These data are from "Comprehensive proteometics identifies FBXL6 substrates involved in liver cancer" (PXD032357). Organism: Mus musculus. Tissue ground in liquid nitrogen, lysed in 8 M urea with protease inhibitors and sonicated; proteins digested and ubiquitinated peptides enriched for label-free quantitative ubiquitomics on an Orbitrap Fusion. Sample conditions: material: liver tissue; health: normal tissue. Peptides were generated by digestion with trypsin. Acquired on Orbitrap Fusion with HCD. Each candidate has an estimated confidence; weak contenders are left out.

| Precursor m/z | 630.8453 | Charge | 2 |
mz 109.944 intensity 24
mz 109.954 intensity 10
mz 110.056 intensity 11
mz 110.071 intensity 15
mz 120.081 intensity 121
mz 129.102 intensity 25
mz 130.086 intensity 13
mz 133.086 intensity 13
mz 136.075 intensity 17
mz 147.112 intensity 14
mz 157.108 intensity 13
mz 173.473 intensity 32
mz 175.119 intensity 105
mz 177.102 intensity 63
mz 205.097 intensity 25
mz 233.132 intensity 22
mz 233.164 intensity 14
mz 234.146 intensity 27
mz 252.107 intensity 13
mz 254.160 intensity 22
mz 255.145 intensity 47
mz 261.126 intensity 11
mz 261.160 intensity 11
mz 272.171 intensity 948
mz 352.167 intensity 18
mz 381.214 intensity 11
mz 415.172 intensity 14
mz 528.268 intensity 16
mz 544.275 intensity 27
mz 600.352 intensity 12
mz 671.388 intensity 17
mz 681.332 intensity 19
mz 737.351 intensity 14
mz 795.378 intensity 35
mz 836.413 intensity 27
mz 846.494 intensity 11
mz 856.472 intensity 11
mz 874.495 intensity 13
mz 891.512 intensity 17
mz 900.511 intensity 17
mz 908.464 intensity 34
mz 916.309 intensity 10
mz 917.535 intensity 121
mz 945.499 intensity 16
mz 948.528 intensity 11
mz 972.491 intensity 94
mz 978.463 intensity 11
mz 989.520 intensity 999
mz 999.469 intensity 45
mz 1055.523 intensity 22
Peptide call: RFTLVAWDPR 90%
Molecular formula: C59H89N17O14
Calculated monoisotopic mass: 1259.6775 Da
Mass error: -1.1 ppm
Intensity explained: 74%
Bond coverage: 4 of 9
Species: Mus musculus
Neutral mass: 1259.676 Da
Annotation: 175.12 y1, 272.17 y2, 856.47 y7, 874.50 b7, 989.52 b8, 157.11 y1-18, 254.16 y2-18, 255.15 y2-17, 600.35 b5-17, 671.39 b6-17, 972.49 b8-17, 846.49 a7, 120.08 imm(F)
Further peaks fit a co-eluting peptide: GFFLNHYFSK, 2+, precursor 630.31. Ions: 147.11 y1, 205.10 b2, 234.15 y2, 352.17 b3, 381.21 y3, 544.28 y4, 681.33 y5, 795.38 y6, 908.46 y7